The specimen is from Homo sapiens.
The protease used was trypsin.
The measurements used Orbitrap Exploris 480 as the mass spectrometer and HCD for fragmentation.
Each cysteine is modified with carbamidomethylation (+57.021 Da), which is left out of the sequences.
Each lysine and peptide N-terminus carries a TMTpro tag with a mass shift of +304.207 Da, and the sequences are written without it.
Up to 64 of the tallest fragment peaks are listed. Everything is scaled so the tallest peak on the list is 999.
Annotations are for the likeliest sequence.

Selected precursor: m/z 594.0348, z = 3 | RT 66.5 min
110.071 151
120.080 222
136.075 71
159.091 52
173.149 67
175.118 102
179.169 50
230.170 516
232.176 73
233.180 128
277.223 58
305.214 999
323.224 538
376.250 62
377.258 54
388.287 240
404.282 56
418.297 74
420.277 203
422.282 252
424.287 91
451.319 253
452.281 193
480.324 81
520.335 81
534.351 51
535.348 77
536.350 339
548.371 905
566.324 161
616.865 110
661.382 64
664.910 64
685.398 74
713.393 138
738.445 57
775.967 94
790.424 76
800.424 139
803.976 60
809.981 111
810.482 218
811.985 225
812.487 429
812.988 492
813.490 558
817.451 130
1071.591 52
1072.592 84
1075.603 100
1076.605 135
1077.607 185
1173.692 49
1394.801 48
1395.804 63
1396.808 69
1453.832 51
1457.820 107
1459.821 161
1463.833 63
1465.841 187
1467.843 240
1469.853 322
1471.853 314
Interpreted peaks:
- 451.32: y1 +K
- 548.37: y2 +P
- 534.35: y4^2 +SK
- 664.91: y6^2 +NF
- 452.28: b1 +F
- 566.32: b2 +N
- 713.39: b3 +F
- 800.42: b4 +S
- 616.87: b5^2 +K
- 424.29: a1
- 685.40: a3
- 120.08: immonium F
- 305.21: whole tag
Top candidate: FNFSKPK
Confidence in the match: near certain, 99%
Formula: C66[13C]21H137N13[15N]6O19
Theoretical neutral mass: 1779.0865 Da
Error: -2.2 ppm
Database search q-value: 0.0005
Protein: Neuroblast differentiation-associated protein AHNAK (AHNAK, Q09666)
Protein's organism: Homo sapiens
Precursor neutral mass: 1779.083 Da
Residues the ladder does not order: none